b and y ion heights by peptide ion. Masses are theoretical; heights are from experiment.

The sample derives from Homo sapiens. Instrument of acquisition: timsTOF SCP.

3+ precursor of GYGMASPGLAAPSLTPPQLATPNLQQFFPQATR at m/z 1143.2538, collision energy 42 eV
567.22 999 b6
572.32 949 y5
719.38 363 y6
834.38 394 b9
866.45 787 y7
866.46 525 y15++
905.42 596 b10
976.46 898 b11
994.51 91 y8
1547.80 91 y13

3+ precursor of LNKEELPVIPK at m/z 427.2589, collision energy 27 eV
244.17 968 y2
357.25 892 y3
456.32 999 y4
485.27 239 b4
553.37 710 y5
614.31 289 b5
727.40 704 b6

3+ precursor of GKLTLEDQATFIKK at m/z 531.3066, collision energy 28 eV
275.21 399 y2
299.21 378 b3
443.24 626 b8++
513.34 326 b5
529.28 393 b10++
535.36 999 y4
596.83 658 y10++
636.41 471 y5
642.38 362 b6
647.36 264 y11++
703.90 549 y12++
707.45 342 y6
757.41 424 b7
950.53 305 y8
956.50 274 b9
1192.66 357 y10

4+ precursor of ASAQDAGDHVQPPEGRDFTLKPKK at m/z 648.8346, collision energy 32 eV
372.26 886 y3
595.36 999 y10++
613.44 70 y5
756.93 718 y13++
820.96 619 y14++
870.49 781 y15++
939.02 725 y16++

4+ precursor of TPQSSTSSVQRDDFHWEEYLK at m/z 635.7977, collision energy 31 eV
414.20 865 b4
434.22 331 y6++
502.75 846 y7++
552.30 458 y4
576.28 840 y8++
681.35 573 y5
689.31 165 b7
695.32 592 b13++
769.36 585 y11++
867.42 999 y6
875.41 312 b9
969.95 757 y15++
1004.48 407 y7

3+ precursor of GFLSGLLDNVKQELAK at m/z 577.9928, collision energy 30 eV
318.18 900 b3
405.21 435 b4
462.23 336 b5
522.79 938 y9++
579.33 648 y10++
588.34 160 y5
635.87 999 y11++
664.38 793 y12++
707.90 999 y13++
716.43 595 y6
764.44 907 y14++
815.50 496 y7
929.54 625 y8
1044.57 473 y9
1157.65 198 y10

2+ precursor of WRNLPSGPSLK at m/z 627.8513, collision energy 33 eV
343.19 637 b2
347.23 435 y3
444.28 620 y4
501.30 741 y5
570.31 870 b4
588.34 733 y6
685.39 637 y7
754.40 628 b6
811.42 999 b7
912.51 459 y9
995.51 387 b9
1108.59 153 b10